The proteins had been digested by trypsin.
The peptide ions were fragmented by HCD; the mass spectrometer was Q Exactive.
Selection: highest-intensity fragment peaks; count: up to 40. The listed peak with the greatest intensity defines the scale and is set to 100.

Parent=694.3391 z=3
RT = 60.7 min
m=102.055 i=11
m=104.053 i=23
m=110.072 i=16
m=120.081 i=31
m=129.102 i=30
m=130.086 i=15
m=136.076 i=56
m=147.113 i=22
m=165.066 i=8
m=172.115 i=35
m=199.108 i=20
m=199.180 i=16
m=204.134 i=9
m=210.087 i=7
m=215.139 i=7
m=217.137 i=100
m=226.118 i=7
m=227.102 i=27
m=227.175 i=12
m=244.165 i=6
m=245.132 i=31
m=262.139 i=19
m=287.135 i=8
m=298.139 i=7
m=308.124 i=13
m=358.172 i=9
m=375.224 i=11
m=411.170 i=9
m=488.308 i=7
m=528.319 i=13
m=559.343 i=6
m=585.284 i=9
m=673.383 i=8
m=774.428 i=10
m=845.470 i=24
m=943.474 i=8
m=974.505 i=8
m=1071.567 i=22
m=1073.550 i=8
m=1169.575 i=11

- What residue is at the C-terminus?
  Lysine (K).

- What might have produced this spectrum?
  MIMSGYVNNPEATNALIDK (confident)

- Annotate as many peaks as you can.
  147.113 [y1+], 262.139 [y2+], 375.224 [y3+], 488.308 [y4+], 559.343 [y5+], 673.383 [y6+], 774.428 [y7+], 845.470 [y8+], 974.505 [y9+], 1071.567 [y10+], 245.132 [b2+], 129.102 [y1-H2O+], 130.086 [y1-NH3+], 217.137 [a2+], 199.108 [PE-CO internal], 199.180 [LI-CO internal], 227.102 [PE internal], 227.175 [LI internal], 287.135 [ATN internal], 298.139 [PEA internal], 308.124 [SGY internal], 358.172 [ATNA internal], 102.055 [immonium E], 104.053 [immonium M], 136.076 [immonium Y]

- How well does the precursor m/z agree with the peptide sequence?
  Compared with the calculated m/z (694.3396), the error amounts to -0.7 ppm.